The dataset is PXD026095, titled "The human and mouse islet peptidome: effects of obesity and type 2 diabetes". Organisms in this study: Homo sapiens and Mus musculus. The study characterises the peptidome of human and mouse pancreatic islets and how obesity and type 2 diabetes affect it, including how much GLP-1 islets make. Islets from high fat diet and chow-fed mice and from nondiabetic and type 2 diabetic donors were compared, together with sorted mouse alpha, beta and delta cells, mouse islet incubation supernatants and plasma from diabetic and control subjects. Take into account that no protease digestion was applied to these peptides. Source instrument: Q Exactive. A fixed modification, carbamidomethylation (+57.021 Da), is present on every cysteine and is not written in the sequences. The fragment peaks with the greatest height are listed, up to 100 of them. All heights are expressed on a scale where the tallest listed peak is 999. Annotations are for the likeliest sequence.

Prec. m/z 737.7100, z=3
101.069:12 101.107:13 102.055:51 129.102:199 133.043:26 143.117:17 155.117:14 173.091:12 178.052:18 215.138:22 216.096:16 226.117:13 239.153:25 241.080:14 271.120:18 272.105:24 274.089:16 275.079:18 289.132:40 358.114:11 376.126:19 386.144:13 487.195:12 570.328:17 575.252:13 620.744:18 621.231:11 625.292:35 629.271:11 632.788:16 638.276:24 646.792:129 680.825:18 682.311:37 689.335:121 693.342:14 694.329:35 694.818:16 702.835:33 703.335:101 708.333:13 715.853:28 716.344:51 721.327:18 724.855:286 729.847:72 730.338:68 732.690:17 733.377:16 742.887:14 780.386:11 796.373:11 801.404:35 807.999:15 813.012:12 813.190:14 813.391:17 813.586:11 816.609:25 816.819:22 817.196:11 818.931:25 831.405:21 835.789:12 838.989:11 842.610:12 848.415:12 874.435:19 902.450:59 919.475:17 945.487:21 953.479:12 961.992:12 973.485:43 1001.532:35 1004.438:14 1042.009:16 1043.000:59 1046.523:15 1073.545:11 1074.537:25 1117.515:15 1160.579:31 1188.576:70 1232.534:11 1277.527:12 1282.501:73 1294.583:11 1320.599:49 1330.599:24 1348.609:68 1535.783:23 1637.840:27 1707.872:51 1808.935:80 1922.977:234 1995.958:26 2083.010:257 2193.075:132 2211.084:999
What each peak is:
- y14^2, 818.93
- y16, 1808.94
- y17, 1922.98
- y17^2, 961.99
- y18, 2083.01
- y18^2, 1042.01
- b2, 289.13
- b11^2, 646.79
- b12^2, 703.34
- y17-NH3^2, 953.48
- b2-H2O, 271.12
- b2-NH3, 272.11
- b3-NH3, 386.14
- b4-NH3, 487.20
- b11-NH3^2, 638.28
- b12-H2O^2, 694.33
- b12-NH3^2, 694.82
- b13-H2O^2, 729.85
- b13-NH3^2, 730.34
- a1, 101.11
- CNT-H2O internal, 358.11
- CNT internal, 376.13
- Q immonium, 101.07
- C(cam) immonium, 133.04
Match: KCNTATCATQRLANFLVRS
Probability correct: 0.90
Modified residues: only the fixed ones
Formula: C91H155N31O29S2
Calculated monoisotopic mass: 2210.1048 Da
Share of listed intensity explained: 27%
Backbone bonds with an ion: 6 of 18
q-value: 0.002
Measured neutral mass: 2210.108 Da
Residues the ladder does not order: T4-A5, T6-R11, A13-S19